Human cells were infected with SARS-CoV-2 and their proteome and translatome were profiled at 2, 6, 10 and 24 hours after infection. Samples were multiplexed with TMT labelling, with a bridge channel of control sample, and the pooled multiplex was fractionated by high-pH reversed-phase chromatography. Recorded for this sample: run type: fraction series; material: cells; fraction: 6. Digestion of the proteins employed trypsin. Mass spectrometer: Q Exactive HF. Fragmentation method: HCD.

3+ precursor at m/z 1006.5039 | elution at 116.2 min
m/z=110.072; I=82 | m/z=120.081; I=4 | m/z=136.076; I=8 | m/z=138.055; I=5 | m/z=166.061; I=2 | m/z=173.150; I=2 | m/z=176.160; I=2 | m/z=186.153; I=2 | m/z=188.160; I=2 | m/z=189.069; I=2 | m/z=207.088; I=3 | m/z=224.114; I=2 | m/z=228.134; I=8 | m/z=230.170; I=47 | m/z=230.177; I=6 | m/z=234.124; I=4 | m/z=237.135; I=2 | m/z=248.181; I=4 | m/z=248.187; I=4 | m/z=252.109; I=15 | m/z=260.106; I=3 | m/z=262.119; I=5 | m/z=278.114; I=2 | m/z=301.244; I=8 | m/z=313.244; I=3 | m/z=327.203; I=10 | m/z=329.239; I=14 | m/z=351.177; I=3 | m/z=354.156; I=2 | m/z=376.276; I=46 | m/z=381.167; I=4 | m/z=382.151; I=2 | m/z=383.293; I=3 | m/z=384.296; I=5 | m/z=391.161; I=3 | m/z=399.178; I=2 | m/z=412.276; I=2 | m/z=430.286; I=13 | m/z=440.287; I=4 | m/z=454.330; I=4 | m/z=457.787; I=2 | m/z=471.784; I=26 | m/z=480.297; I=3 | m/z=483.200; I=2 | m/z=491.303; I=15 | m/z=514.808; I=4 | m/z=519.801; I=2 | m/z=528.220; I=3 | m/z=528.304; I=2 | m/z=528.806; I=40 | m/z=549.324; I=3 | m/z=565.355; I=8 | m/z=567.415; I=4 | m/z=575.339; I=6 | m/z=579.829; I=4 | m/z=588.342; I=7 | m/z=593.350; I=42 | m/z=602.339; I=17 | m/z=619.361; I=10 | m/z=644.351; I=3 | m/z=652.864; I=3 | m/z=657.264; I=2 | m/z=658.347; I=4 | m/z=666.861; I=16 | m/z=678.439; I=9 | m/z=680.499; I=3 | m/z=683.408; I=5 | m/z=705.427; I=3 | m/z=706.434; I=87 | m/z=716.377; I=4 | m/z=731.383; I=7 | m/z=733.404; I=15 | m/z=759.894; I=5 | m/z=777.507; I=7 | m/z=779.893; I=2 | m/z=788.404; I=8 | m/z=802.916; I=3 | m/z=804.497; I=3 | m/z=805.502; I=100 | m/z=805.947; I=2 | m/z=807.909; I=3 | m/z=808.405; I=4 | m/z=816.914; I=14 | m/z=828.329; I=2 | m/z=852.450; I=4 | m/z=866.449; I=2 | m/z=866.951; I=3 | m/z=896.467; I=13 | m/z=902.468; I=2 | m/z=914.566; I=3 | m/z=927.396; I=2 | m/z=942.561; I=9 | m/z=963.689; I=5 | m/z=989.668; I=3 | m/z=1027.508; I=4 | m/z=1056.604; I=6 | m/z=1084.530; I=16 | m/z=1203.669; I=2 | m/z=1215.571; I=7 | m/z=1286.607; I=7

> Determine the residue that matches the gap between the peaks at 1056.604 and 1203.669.
Spacing 147.065 -> phenylalanine (F), residue mass 147.068.

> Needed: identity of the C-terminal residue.
Residue: lysine (K).

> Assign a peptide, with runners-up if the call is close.
(+229.16)-VTYLVHNFEEGGGVAMGMYNQDK(+229.16)
Confidence: firm, 99%

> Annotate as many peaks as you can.
b5 805.502, b4 706.434, immonium H 110.072, intact tag 230.170, y1 376.276, b3 593.350, b7 2+ 528.806, b6 2+ 471.784, b8 2+ 602.339, y7 1084.530, b9 2+ 666.861, y4 733.404, HN internal 252.109, y2 491.303, b13 2+ 816.914, b1 329.239, b2 430.286, y5 896.467, y3 619.361, b6 942.561, a4 678.439, a3 565.355, immonium Y 136.076, b12 2+ 788.404, GVA internal 228.134, a1 301.244, a5 777.507, y9 1286.607, b10 2+ 731.383, y8 1215.571, b3-H2O 575.339, b7 1056.604, b11 2+ 759.894, NF internal 262.119, immonium F 120.081, b9-NH3 2+ 658.347, y6 1027.508, NF-CO internal 234.124, b13-NH3 2+ 808.405, y4-NH3 716.377, AMG internal 260.106, a6 914.566, b14 2+ 13C 866.951, b13-H2O 2+ 807.909, HNFE internal 528.220, NFE internal 391.161, VHN internal 351.177, b14 2+ 866.449, VH internal 237.135, b12-NH3 2+ 779.893, b2-H2O 412.276, HNF internal 399.178, b7-H2O 2+ 519.801, MG internal 189.069, b8 1203.669, YN internal 278.114, HN-CO internal 224.114

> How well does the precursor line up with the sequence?
The error is +2.3 ppm, given a calculated m/z of 1006.5016.

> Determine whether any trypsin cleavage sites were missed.
Missed cleavages: none.

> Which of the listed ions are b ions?
b1, b2, b3, b4, b5, b6, b7, b8, b9, b10, b11, b12, b13 and b14.

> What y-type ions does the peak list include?
y1, y2, y3, y4, y5, y6, y7, y8 and y9.